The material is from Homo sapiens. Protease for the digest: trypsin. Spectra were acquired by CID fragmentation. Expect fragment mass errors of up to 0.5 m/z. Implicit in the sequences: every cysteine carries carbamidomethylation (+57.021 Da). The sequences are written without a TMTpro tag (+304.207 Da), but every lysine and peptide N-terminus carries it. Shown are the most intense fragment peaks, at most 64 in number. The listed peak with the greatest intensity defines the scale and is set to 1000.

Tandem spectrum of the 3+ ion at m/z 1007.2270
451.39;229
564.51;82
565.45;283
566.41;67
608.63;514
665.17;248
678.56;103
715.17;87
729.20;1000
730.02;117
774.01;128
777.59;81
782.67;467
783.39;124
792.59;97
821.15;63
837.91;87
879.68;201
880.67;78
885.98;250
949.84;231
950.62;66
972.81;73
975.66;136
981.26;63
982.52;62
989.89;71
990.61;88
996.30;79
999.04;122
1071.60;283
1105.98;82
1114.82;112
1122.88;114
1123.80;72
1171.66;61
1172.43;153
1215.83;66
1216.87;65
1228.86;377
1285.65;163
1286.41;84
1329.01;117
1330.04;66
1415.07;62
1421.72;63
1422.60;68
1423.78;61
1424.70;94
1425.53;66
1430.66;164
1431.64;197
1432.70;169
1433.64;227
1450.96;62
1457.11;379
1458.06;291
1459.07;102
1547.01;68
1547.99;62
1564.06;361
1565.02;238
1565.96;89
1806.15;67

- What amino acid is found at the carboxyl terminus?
  K = lysine.

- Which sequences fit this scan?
  KYVTDIQPSEQNESNINK (99%)

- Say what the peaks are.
  451.39 y1
565.45 y2
678.56 y3
792.59 y4
879.68 y5
1122.88 y7
1564.06 y11
782.67 y11 2+
1215.83 b5
608.63 b5 2+
1329.01 b6
665.17 b6 2+
1457.11 b7
729.20 b7 2+
777.59 b8 2+
821.15 b9 2+
885.98 b10 2+
949.84 b11 2+
1114.82 b14 2+
1171.66 b15 2+
1285.65 b17 2+
990.61 y6-H2O
1547.01 y11-NH3
1105.98 b14-H2O 2+
566.41 y2 13C
880.67 y5 13C
1123.80 y7 13C
1330.04 b6 13C
1458.06 b7 13C
1547.99 y11-NH3 13C
1565.02 y11 13C